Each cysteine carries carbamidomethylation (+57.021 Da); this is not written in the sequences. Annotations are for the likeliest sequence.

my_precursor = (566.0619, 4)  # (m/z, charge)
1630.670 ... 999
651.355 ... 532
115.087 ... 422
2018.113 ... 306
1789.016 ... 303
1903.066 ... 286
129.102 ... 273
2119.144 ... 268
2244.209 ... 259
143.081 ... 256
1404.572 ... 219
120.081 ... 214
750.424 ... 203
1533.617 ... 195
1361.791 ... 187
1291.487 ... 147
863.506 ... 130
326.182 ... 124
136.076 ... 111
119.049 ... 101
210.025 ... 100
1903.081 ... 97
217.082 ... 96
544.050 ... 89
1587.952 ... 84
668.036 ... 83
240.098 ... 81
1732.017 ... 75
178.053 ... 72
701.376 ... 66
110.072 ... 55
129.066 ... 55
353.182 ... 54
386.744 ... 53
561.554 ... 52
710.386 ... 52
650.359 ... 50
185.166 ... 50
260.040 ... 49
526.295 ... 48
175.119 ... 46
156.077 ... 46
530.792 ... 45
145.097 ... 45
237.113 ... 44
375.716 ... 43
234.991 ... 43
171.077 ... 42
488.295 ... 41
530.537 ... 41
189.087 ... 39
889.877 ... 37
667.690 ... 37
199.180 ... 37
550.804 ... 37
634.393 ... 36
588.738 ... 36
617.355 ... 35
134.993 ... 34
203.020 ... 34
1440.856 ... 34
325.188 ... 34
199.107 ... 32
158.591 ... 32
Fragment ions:
- 175.119: y1
- 488.295: y4
- 651.355: y5
- 326.182: y5++
- 750.424: y6
- 375.716: y6++
- 863.506: y7
- 617.355: y10++
- 1361.791: y11
- 1587.952: y13
- 1732.017: y15
- 1789.016: y16
- 1903.081: y17
- 2018.113: y18
- 2119.144: y19
- 143.081: b2
- 115.087: a2
- 561.554: precursor-H2O++++
- 189.087: int TD-CO
- 217.082: int TD
- 136.076: Y immonium
Best hit: AATDNGGSLIKELQLVYNKAR, very strong
Cleavages seen: 13 of 20; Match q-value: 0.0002; Protein: ATP synthase gamma chain (atpG, P0ABA8); Order taken from the database: G7-S8, E12-Q14, N18-A20

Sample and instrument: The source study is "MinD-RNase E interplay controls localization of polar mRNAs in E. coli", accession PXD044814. The sample under study is from Escherichia coli. Sample details: strain: chi1488 (minicell-producing); material: minicells (cell poles); extract: anti-GFP pull-down of MS2-GFP-bound RNA, on-bead tryptic digest. Enzyme: trypsin. Tandem mass spectra were obtained on Q Exactive Plus. Where isotope peaks gave a fragment's charge, it was converted to its singly charged m/z.